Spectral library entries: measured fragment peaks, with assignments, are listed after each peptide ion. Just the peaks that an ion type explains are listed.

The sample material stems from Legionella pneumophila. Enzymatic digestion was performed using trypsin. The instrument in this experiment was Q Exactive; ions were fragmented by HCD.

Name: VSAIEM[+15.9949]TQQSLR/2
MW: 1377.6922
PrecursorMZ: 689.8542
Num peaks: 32
157.134 38 int(AI-28)
159.113 18 a2
169.097 32 b2-18
175.119 27 y1
185.129 17 int(AI)
187.108 16 b2
215.139 6 int(IE-28)
240.134 100 b3-18
243.134 9 int(IE)
258.145 46 b3
259.075 6 int(EM[+15.9949]-18)
272.160 9 int(SAI)
277.085 5 int(EM[+15.9949])
288.203 12 y2
343.234 33 a4
371.229 8 b4
375.235 34 y3
401.203 9 int(SAIE)
491.221 6 int(IEM[+15.9949]T)
503.294 30 y4
631.352 25 y5
732.400 51 y6
815.437 22 y7-64
879.436 53 y7
944.480 60 y8-64
990.469 14 y8-18
1008.478 100 y8
1057.563 17 y9-64
1121.562 23 y9
1128.602 9 y10-64
1192.600 14 y10
1279.633 7 y11
Assignment confidence: 99%

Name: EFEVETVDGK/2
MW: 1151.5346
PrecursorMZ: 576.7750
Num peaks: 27
102.055 58 a1
120.081 43 imm. F
129.102 19 y1-18
147.113 11 y1
173.129 15 int(TV-28)
183.113 21 int(TV-18)
186.124 9 y2-18
201.124 25 int(TV)
204.134 61 y2
211.108 9 int(EV-18)
229.118 18 int(EV)
249.123 92 a2
259.108 65 b2-18
277.118 28 b2
301.151 7 y3-18
319.161 66 y3
388.150 63 b3-18
406.161 11 b3
418.230 28 y4
487.219 10 b4-18
519.278 72 y5
630.310 38 y6-18
648.320 100 y6
747.389 68 y7
858.421 17 y8-18
876.432 44 y8
949.425 7 b8
Assignment confidence: 99%

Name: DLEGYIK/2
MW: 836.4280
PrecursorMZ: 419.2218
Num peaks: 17
102.055 2 imm. E
129.102 10 y1-18
130.086 7 y1-17
136.076 12 imm. Y
147.113 14 y1
187.071 2 int(EG)
201.123 100 a2
221.092 3 int(GY)
229.118 12 b2
242.186 2 y2-18
260.197 10 y2
332.124 3 int(EGY-18)
350.135 14 int(EGY)
423.260 2 y3
480.282 19 y4
591.314 13 y5-18
609.325 39 y5
Assignment confidence: 99%